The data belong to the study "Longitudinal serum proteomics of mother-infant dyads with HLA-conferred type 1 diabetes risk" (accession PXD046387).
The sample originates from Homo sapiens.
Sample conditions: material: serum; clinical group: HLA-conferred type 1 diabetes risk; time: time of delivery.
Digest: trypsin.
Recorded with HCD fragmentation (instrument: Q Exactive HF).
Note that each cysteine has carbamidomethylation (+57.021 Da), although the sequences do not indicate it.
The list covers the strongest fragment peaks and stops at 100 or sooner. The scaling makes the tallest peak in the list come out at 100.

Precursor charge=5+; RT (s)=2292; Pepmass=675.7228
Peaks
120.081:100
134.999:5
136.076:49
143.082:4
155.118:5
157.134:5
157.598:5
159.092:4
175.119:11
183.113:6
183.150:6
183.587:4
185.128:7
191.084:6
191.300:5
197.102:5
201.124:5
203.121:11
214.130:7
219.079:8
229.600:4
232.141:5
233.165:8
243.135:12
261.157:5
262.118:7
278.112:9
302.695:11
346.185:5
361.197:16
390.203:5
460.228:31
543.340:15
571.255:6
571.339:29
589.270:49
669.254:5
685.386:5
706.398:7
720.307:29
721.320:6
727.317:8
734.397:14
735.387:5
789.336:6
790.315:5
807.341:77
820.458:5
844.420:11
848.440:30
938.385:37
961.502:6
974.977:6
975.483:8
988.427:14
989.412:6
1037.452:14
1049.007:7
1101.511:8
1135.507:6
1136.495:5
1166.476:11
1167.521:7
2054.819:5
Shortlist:
1. GRFPLYNLGFGHNVDFNFLEVMSMENNGR: very high
Monoisotopic mass: 3373.5761 Da
Precursor mass error: +0.5 ppm
Backbone bonds with an ion: 16 of 28
Peak assignments:
- y1+ +R, 175.119
- y2+ +G, 232.141
- y3+ +N, 346.185
- y4+ +N, 460.228
- y5+ +E, 589.270
- y6+ +M, 720.307
- y7+ +S, 807.341
- y8+ +M, 938.385
- y9+ +V, 1037.452
- b2+ +GR, 214.130
- b3+ +F, 361.197
- b5+ +PL, 571.339
- b6+ +Y, 734.397
- b7+ +N, 848.440
- b15++, 844.420
- b17++ +FN, 974.977
- y5-H2O+, 571.255
- y7-H2O+, 789.336
- y7-NH3+, 790.315
- b2-NH3+, 197.102
- a5+, 543.340
- internal MS-CO, 191.084
- internal MS, 219.079
- internal LE, 243.135
- internal FN, 262.118
- internal YN, 278.112
- internal FLE, 390.203
- imm F, 120.081
- imm Y, 136.076
- b17++ M+1, 975.483